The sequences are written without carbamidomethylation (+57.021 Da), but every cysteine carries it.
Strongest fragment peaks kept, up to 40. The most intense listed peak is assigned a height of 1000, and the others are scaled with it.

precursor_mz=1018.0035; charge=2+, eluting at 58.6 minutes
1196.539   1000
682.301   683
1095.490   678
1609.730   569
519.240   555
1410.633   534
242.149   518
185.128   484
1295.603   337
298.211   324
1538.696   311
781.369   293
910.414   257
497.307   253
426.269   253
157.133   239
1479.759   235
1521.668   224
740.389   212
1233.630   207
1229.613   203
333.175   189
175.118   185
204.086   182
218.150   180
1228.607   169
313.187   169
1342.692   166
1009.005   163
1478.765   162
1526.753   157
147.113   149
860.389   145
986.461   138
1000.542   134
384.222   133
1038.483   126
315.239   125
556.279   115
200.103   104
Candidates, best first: {"ALLQAQDVTGQEVYGEDAK": 0.99}
Modifications: none
Mass error: +0.9 ppm
Share of listed intensity explained: 78%
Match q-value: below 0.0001
Neutral mass: 2033.992 Da
Order not fixed by the main ion series: A1-L2, G10-Q11, G15-E16
Peak labels: 147.11 (y1) | 157.13 (a2) | 185.13 (b2) | 200.10 (internal QA) | 218.15 (y2) | 242.15 (internal LQ) | 298.21 (b3) | 313.19 (internal LQA) | 333.18 (y3) | 426.27 (b4) | 497.31 (b5) | 519.24 (y5) | 682.30 (y6) | 740.39 (b7) | 781.37 (y7) | 860.39 (y16-H2O^2) | 910.41 (y8) | 1009.01 (precursor-H2O^2) | 1095.49 (y10) | 1196.54 (y11) | 1295.60 (y12) | 1410.63 (y13) | 1521.67 (y14-NH3) | 1538.70 (y14) | 1609.73 (y15)

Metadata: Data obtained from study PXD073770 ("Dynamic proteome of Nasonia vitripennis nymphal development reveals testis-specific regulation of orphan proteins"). organism=Nasonia vitripennis. Proteins were subjected to digestion with trypsin. Source instrument: Q Exactive HF.